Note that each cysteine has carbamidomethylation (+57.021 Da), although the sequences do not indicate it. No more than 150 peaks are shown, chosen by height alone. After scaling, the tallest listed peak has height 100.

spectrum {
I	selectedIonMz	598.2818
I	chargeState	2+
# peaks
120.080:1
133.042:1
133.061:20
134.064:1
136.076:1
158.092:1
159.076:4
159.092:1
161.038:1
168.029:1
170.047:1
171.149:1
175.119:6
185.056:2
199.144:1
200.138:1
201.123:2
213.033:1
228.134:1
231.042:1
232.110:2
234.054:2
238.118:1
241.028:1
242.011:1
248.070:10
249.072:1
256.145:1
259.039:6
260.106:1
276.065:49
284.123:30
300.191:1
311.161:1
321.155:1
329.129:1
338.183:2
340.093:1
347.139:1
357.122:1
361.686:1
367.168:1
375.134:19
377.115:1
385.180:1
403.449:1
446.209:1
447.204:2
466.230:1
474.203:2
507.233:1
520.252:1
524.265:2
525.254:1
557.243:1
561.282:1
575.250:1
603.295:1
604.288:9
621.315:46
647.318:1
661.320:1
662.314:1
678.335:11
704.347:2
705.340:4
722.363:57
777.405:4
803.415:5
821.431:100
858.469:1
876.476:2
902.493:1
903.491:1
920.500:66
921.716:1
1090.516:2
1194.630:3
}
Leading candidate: DCVVTPWYR
Est. probability: 99%
Could also be: nothing close
Calculated monoisotopic mass: 1194.5492 Da
Error: -0.1 ppm
Backbone bonds with an ion: 7 of 8
Peak assignments: 821.431 (y6), 920.500 (y7), 722.363 (y5), 276.065 (b2), 621.315 (y4), 375.134 (b3), 248.070 (a2), 604.288 (y4-NH3), 175.119 (y1), 803.415 (y6-H2O), 705.340 (y5-NH3), 474.203 (b4), 338.183 (y2), 232.110 (internal CV-CO), 447.204 (internal PWY), 201.123 (internal VT), 704.347 (y5-H2O), 524.265 (y3), 321.155 (y2-NH3), 199.144 (internal VV), 260.106 (internal CV), 171.149 (internal VV-CO), 159.092 (immonium W), 903.491 (y7-H2O 13C), 311.161 (y4 2+), 357.122 (b3-H2O), 902.493 (y7-H2O), 575.250 (b5), 347.139 (a3), 300.191 (internal VVT), 361.686 (y5 2+), 133.042 (immonium C(cam)), 446.209 (a4), 507.233 (y3-NH3), 136.076 (immonium Y), 249.072 (a2 13C), 557.243 (b5-H2O), 158.092 (y1-NH3)

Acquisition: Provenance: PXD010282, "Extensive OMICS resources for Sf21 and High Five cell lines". Species listed for the study: Spodoptera frugiperda and Trichoplusia ni. Conditions of this sample: strain: High Five; material: cells; extract: tryptic peptides, high pH reversed-phase prefractionated; method: MaxQuant Andromeda peak list, HCD FTMS. The sample was digested using trypsin. Charge deconvolution was applied to those fragments whose charge was readable.